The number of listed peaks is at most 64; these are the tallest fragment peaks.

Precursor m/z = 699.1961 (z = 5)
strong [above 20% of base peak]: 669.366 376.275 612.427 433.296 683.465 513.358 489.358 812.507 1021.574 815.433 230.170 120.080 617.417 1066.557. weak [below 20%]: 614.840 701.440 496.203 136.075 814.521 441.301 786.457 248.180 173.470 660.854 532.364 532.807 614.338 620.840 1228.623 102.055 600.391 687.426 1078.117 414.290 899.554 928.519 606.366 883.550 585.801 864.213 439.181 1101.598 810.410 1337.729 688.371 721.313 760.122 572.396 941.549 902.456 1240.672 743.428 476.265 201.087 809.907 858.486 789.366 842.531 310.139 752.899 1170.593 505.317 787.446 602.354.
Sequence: (tmt)-IAVVAEEGDDITK(tmt)LEIPPDEGPQQLK(tmt)
Est. probability: 99%
PTMs: a TMT 6/10/11-plex tag on the N-terminus, a TMT 6/10/11-plex tag on K13 and a TMT 6/10/11-plex tag on K26; Formula: C147[13C]12H262N33[15N]3O50; Monoisotopic mass: 3490.9379 Da; Precursor mass error: +1.8 ppm; Matched intensity: 60%; Bonds covered: 15 of 25; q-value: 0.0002; Order not shown by the fragments: I1-A2, G8-D10, I11-E15, P18-E20, P22-Q23
Assignments: y1 376.275 | y2 489.358 | y3 617.417 | y5 842.531 | y6 899.554 | y9 1240.672 | y9²⁺ 620.840 | y10 1337.729 | y10²⁺ 669.366 | b2 414.290 | b3 513.358 | b4 612.427 | b5 683.465 | b6 812.507 | b7 941.549 | b10 1228.623 | b15²⁺ 1021.574 | b16²⁺ 1078.117 | y3-NH3 600.391 | y10-NH3²⁺ 660.854 | internal AE 201.087 | internal PPD 310.139 | internal PPDE 439.181 | internal PPDEG 496.203 | internal ITK(tmt) 572.396 | internal DITK(tmt) 687.426 | internal TK(tmt)LE 701.440 | immonium E 102.055 | cleaved tag 230.170

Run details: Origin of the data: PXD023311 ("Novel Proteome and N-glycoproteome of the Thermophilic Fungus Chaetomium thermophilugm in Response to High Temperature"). Organism(s): Thermochaetoides thermophila. The peptides result from digestion with trypsin. Data were collected with HCD fragmentation on Q Exactive Plus.